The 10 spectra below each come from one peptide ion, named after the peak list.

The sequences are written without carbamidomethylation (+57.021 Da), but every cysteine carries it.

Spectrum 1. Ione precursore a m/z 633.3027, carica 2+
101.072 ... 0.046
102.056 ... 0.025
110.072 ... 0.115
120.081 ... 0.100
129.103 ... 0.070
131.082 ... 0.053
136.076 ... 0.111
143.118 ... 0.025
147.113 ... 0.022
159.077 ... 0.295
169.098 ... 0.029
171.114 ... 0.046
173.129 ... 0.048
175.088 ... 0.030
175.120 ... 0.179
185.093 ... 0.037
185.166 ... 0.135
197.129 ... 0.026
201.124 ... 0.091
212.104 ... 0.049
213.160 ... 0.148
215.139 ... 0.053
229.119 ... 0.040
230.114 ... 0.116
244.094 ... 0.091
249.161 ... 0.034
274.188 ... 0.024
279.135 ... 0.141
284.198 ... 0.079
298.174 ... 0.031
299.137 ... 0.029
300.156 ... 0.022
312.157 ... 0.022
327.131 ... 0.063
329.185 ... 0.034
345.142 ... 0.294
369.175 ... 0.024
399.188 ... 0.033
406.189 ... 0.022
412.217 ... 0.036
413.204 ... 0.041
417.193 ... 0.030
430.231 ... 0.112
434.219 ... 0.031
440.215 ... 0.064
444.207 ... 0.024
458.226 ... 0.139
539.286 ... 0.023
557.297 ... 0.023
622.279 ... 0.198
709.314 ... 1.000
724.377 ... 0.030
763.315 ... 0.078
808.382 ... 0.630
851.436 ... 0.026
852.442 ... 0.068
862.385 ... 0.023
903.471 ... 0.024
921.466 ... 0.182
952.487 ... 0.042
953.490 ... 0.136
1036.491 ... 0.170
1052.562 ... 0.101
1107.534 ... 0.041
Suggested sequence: TGADLVSGMCVR (0.99)
Ion assignments: 131.082 [a2] | 159.077 [b2] | 175.120 [y1] | 185.166 [int. LV-CO] | 201.124 [int. DL-CO] | 212.104 [b3-H2O] | 213.160 [int. LV] | 229.119 [int. DL] | 230.114 [b3] | 244.094 [int. GAD] | 274.188 [y2] | 300.156 [int. ADL] | 327.131 [b4-H2O] | 345.142 [b4] | 417.193 [y3-NH3] | 430.231 [a5] | 434.219 [y3] | 440.215 [b5-H2O] | 458.226 [b5] | 539.286 [b6-H2O] | 557.297 [b6] | 622.279 [y5] | 709.314 [y6] | 808.382 [y7] | 921.466 [y8] | 1036.491 [y9] | 1107.534 [y10]

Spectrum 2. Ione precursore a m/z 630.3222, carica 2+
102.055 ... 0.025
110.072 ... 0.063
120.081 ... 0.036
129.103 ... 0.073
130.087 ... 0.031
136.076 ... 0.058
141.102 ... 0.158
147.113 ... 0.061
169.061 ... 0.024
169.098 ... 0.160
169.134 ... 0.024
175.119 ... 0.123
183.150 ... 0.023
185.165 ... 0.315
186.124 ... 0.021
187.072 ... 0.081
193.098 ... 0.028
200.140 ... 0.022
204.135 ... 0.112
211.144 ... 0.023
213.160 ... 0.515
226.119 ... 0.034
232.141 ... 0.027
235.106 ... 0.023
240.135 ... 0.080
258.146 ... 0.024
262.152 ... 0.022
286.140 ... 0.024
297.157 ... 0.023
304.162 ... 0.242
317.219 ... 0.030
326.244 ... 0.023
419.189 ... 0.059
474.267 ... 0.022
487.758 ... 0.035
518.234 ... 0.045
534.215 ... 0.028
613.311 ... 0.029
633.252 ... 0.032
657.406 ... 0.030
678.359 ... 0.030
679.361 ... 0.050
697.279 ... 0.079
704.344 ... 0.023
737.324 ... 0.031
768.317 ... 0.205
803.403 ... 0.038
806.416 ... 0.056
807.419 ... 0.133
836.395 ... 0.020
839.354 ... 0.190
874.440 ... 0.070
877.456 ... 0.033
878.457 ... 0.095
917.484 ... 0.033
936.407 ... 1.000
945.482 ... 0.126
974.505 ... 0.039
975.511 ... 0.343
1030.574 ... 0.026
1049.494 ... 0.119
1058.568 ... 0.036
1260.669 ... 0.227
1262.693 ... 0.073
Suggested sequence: EGVPAGAGFIEGR (0.90)
Ion assignments: 102.055 [a1] | 120.081 [immonium F] | 169.061 [b2-H2O] | 175.119 [y1] | 187.072 [b2] | 232.141 [y2] | 258.146 [a3] | 286.140 [b3] | 474.267 [y4] | 487.758 [y10 2+] | 678.359 [y6] | 806.416 [y8] | 877.456 [y9] | 974.505 [y10]

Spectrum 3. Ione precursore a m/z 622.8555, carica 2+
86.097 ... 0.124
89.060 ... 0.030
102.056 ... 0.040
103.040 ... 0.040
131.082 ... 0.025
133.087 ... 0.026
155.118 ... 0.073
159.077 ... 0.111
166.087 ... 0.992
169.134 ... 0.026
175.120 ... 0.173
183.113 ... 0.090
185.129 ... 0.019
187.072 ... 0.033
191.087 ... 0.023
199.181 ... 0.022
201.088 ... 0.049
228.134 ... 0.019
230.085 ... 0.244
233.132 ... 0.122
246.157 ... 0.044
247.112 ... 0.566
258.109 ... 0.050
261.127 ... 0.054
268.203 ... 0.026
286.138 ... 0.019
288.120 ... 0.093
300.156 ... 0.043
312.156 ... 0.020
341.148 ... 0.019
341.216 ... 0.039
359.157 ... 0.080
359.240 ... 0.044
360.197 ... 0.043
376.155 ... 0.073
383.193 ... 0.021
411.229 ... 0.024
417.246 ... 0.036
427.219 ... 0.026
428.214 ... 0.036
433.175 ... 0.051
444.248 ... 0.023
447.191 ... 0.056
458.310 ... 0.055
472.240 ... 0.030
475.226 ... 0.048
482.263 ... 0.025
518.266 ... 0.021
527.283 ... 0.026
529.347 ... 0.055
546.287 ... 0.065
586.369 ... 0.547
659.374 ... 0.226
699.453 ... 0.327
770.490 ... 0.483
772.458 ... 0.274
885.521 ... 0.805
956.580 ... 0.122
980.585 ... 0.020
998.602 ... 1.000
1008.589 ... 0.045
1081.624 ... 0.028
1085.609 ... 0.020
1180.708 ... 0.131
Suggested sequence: VM(+15.99)IDALGAVIAR (0.99)
Ion assignments: 86.097 [immonium L/I] | 159.077 [int. DA-CO] | 175.120 [y1] | 183.113 [b2-CH4SO] | 185.129 [int. AL] | 187.072 [int. DA] | 228.134 [int. GAV] | 233.132 [int. M(+15.99)I-CO] | 246.157 [y2] | 247.112 [b2] | 261.127 [int. M(+15.99)I] | 300.156 [int. IDA] | 359.240 [y3] | 360.197 [b3] | 376.155 [int. M(+15.99)ID] | 447.191 [int. M(+15.99)IDA] | 458.310 [y4] | 475.226 [b4] | 482.263 [b5-CH4SO] | 529.347 [y5] | 586.369 [y6] | 699.453 [y7] | 770.490 [y8] | 885.521 [y9] | 980.585 [y10-H2O] | 998.602 [y10]

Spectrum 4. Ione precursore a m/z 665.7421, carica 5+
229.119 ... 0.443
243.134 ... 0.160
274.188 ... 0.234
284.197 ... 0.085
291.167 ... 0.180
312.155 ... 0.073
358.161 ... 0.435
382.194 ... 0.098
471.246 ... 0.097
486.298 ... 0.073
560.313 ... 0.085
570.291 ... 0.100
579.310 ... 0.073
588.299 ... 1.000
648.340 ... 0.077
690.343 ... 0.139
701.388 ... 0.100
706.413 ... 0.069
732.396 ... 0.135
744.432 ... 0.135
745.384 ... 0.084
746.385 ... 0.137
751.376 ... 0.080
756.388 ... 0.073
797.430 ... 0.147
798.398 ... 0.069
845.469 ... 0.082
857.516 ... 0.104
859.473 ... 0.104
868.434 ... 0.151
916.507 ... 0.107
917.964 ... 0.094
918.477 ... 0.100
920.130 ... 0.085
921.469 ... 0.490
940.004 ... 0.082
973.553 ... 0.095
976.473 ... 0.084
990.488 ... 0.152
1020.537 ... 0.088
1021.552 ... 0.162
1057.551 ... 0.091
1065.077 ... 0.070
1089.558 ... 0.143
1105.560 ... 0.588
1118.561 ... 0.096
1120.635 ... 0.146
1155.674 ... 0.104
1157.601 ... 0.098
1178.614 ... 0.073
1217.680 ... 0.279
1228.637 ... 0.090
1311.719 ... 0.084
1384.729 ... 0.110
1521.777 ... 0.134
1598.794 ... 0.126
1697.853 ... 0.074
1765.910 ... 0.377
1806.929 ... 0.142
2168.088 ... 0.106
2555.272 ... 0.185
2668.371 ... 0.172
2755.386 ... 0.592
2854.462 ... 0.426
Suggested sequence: DIEIVSLCEHHLLPFHGVAHVGYIPAESGK (0.99)
Ion assignments: 229.119 [b2] | 243.134 [int. IE] | 291.167 [y3] | 358.161 [b3] | 471.246 [b4] | 570.291 [y6-H2O] | 579.310 [y11 2+] | 588.299 [y6] | 701.388 [y7] | 921.469 [y9] | 940.004 [y18 2+] | 990.488 [b17-H2O 2+] | 1020.537 [y10] | 1065.077 [y20 2+] | 1157.601 [y11] | 1228.637 [y12] | 1384.729 [y14] | 1521.777 [y15] | 1765.910 [y17] | 2168.088 [b19] | 2555.272 [y23] | 2668.371 [y24] | 2755.386 [y25] | 2854.462 [y26]

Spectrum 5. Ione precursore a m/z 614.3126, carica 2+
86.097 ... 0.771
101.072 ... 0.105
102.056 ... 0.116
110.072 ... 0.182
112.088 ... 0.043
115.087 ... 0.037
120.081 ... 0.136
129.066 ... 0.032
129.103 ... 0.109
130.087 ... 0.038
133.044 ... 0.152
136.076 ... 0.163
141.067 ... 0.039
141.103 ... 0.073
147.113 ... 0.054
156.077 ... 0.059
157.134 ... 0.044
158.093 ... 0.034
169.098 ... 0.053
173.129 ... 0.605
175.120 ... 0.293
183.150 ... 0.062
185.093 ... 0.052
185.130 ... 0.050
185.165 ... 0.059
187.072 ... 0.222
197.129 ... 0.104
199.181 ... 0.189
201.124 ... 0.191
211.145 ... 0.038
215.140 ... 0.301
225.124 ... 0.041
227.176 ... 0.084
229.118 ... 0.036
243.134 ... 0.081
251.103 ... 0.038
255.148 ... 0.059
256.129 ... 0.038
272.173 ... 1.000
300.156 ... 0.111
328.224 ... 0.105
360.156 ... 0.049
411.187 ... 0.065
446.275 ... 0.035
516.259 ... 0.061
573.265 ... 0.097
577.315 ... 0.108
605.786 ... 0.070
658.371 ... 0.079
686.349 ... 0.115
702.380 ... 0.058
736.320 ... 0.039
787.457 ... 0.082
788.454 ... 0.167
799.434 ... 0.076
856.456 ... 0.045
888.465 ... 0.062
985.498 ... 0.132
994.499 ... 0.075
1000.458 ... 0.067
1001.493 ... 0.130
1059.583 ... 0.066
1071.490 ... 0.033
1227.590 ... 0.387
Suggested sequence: EIGELLADDPR (0.99)
Ion assignments: 86.097 [immonium L/I] | 102.056 [a1] | 112.088 [immonium R-NH3] | 157.134 [int. LA-CO] | 158.093 [y1-NH3] | 175.120 [y1] | 185.130 [int. LA] | 187.072 [int. GE] | 199.181 [int. LL-CO] | 215.140 [a2] | 225.124 [b2-H2O] | 227.176 [int. LL] | 243.134 [b2] | 255.148 [y2-NH3] | 272.173 [y2] | 300.156 [b3] | 411.187 [b4-H2O] | 573.265 [y5] | 686.349 [y6] | 799.434 [y7] | 985.498 [y9]

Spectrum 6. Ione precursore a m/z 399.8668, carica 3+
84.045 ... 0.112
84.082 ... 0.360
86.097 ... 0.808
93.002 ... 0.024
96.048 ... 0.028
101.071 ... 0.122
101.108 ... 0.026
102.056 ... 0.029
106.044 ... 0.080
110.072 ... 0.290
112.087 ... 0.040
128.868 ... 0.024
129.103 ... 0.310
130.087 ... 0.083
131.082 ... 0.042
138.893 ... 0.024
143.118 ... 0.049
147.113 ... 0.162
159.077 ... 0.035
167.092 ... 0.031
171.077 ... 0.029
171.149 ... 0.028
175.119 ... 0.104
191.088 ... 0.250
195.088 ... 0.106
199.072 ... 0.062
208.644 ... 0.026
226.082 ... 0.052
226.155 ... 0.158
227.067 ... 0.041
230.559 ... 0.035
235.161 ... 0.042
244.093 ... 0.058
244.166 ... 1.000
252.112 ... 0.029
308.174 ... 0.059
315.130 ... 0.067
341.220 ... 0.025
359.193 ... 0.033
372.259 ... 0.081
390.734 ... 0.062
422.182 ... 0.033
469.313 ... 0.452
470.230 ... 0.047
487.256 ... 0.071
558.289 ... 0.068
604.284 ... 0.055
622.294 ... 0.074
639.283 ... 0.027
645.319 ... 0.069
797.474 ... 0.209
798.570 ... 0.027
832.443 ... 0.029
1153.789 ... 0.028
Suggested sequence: IGHGTSSAQDPK (0.99)
Ion assignments: 84.045 [immonium Q-NH3] | 84.082 [immonium K-NH3] | 86.097 [immonium L/I] | 101.071 [immonium Q] | 101.108 [immonium K] | 110.072 [immonium H] | 129.103 [y1-H2O] | 130.087 [y1-NH3] | 131.082 [int. GT-CO] | 143.118 [a2] | 147.113 [y1] | 159.077 [int. GT] | 167.092 [int. GH-CO] | 195.088 [int. GH] | 226.155 [y2-H2O] | 244.093 [int. QD] | 244.166 [y2] | 308.174 [b3] | 315.130 [int. AQD] | 359.193 [y3] | 470.230 [y4-NH3] | 487.256 [y4] | 558.289 [y5] | 622.294 [b7-H2O] | 645.319 [y6]

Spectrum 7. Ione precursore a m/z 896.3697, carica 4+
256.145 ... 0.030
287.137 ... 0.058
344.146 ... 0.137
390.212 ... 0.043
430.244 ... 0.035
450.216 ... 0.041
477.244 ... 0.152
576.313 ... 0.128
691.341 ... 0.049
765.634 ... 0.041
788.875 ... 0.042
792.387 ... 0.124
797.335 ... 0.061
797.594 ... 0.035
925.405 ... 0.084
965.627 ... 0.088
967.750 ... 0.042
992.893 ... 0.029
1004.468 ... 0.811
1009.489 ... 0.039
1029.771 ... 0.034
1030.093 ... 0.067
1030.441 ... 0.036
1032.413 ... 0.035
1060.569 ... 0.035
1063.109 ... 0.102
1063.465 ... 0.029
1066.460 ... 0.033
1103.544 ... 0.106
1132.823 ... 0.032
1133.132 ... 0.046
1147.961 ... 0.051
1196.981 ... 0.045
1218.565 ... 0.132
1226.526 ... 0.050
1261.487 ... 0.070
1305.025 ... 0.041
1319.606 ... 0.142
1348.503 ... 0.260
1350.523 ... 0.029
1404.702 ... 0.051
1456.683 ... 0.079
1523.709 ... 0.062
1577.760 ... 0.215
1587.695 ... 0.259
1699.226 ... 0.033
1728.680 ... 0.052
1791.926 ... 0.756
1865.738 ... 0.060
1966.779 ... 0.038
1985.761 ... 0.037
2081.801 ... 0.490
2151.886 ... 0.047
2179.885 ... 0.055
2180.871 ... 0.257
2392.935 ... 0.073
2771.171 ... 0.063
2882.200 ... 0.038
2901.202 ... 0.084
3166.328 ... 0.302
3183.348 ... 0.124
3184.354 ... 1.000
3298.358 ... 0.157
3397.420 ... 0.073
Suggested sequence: DAPDPWEGRSPDEGDDEEEHTDVPDTDVSGTGR (0.90)
Ion assignments: 390.212 [y4] | 477.244 [y5] | 576.313 [y6] | 691.341 [y7] | 792.387 [y8] | 967.750 [y27 3+] | 1004.468 [y10] | 1029.771 [y28 3+] | 1103.544 [y11] | 1132.823 [y31 3+] | 1218.565 [y12] | 1319.606 [y13] | 1456.683 [y14] | 2901.202 [y27] | 3166.328 [y29-H2O] | 3184.354 [y29]

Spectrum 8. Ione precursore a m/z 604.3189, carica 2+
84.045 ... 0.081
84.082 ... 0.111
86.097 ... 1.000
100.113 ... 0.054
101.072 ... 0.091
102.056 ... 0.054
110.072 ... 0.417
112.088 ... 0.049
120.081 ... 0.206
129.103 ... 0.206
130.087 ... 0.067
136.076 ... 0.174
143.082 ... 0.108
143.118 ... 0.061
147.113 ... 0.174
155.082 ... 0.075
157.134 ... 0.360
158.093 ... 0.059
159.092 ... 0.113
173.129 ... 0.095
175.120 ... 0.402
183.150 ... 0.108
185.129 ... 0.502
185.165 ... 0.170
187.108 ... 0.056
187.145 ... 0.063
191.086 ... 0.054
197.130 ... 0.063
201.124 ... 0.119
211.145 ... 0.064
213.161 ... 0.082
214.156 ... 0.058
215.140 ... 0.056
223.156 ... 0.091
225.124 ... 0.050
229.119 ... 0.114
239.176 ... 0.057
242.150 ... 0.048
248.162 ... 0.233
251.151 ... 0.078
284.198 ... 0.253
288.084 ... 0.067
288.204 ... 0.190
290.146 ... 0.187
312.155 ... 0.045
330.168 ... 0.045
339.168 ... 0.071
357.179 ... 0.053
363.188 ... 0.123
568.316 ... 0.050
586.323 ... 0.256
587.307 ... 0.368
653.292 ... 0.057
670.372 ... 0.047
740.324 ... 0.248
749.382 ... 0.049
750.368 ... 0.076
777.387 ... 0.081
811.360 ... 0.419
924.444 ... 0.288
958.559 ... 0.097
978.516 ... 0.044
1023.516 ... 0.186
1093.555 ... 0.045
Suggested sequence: AIVIASFTDDR (0.99)
Ion assignments: 86.097 [immonium L/I] | 112.088 [immonium R-NH3] | 120.081 [immonium F] | 157.134 [a2] | 158.093 [y1-NH3] | 175.120 [y1] | 185.129 [b2] | 185.165 [int. IV-CO] | 213.161 [int. IV] | 284.198 [b3] | 290.146 [y2] | 653.292 [y5] | 740.324 [y6] | 811.360 [y7] | 924.444 [y8] | 1023.516 [y9]

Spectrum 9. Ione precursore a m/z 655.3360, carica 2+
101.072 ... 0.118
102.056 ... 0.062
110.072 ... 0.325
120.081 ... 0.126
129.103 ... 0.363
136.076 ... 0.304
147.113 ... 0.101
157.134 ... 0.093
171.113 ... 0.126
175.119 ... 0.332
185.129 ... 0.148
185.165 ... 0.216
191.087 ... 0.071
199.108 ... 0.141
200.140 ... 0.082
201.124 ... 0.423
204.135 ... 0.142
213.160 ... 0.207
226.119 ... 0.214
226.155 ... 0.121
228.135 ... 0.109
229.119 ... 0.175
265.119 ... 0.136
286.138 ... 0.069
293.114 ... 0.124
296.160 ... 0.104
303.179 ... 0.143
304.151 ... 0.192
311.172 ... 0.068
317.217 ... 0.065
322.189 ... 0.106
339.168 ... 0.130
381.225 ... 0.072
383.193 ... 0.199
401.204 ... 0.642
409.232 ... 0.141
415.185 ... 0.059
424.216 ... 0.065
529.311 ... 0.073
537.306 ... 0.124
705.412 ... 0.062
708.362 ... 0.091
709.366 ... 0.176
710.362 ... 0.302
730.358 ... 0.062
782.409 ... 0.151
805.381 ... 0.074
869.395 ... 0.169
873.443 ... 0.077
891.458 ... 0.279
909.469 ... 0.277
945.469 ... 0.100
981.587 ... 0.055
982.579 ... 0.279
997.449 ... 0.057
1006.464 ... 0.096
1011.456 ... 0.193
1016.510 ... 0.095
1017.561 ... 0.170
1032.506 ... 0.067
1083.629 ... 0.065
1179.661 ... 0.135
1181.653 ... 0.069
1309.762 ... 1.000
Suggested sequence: LPTPQPSSTPPTS (0.90)
Ion assignments: 101.072 [immonium Q] | 286.138 [y3-H2O] | 304.151 [y3] | 383.193 [y4-H2O] | 401.204 [y4] | 537.306 [b5] | 891.458 [b9-H2O] | 909.469 [b9]

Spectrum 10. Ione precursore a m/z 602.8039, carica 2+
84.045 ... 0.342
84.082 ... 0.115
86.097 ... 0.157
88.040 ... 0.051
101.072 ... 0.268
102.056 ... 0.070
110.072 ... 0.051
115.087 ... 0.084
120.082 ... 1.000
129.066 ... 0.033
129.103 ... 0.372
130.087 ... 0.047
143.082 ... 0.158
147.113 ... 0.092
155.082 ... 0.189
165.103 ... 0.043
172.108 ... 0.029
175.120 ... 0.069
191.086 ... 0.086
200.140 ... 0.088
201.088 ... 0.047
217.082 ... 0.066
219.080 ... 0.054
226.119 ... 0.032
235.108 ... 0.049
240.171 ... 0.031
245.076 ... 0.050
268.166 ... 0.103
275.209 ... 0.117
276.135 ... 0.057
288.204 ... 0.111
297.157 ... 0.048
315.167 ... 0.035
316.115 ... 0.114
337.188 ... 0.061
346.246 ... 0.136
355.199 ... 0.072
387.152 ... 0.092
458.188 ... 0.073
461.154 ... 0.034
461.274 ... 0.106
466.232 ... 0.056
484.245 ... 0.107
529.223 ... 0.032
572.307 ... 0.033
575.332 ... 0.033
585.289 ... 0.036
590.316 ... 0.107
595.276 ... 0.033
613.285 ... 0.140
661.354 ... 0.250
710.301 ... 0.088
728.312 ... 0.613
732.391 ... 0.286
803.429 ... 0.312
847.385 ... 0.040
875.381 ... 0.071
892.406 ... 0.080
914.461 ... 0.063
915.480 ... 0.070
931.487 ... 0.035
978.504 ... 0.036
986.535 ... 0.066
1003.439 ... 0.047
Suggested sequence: SMAGNDILDIR (0.90)
Ion assignments: 86.097 [immonium L/I] | 88.040 [immonium D] | 175.120 [y1] | 191.086 [a2] | 219.080 [b2] | 288.204 [y2] | 986.535 [y9]

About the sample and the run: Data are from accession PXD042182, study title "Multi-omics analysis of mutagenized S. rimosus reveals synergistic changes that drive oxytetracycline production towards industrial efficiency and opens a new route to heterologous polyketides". This sample is of Streptomyces rimosus subsp. rimosus origin. Proteins were cut into peptides with trypsin. Instrument used: Q Exactive HF. The peak lists were processed by MaxQuant, which moves fragments of known charge to their 1+ m/z.